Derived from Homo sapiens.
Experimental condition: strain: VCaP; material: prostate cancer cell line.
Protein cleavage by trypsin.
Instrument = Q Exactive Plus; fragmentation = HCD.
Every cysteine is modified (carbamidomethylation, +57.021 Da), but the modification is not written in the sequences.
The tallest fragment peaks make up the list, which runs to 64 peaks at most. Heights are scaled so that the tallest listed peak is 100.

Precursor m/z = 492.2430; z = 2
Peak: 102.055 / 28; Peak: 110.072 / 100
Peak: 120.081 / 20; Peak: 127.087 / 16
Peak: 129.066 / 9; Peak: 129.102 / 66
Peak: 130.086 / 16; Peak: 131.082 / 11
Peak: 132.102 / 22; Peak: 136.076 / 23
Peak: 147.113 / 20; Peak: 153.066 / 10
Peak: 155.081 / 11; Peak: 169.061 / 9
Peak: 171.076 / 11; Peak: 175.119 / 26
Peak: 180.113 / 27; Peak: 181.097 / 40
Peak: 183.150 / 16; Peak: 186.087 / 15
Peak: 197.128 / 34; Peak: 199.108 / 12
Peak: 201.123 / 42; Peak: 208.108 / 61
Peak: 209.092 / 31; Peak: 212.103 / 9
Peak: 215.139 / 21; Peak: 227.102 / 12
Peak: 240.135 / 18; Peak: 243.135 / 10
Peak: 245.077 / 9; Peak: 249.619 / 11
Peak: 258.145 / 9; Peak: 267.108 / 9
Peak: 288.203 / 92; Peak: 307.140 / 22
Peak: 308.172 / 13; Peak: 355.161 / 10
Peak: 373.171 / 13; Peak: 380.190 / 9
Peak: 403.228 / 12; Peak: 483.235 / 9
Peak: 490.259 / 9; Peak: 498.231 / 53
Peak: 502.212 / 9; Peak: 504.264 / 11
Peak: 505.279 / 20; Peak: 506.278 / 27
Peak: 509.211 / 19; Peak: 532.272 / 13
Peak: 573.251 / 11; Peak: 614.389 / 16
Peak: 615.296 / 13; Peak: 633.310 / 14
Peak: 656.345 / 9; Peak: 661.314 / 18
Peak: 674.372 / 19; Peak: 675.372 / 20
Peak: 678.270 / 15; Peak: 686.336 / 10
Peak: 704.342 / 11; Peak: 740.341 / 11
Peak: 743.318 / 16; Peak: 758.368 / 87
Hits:
#1 QPPEEDLR (99%)
Monoisotopic mass: 982.4720 Da
Precursor error: -0.5 ppm
Explained intensity: 28%
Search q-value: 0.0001
Protein match: RNA-binding protein 12B (RBM12B, Q8IXT5)
Location: 653-660
Measured neutral mass: 982.471 Da
Order not fixed by the main ion series: Q1-P2
Peak assignments: 288.203 is y2, 758.368 is y6, 208.108 is b2-H2O, 209.092 is b2-NH3, 102.055 is immonium E, 175.119 is y1, 661.314 is y5, 678.270 is b6-H2O, 532.272 is y4, 403.228 is y3, 483.235 is parent-H2O++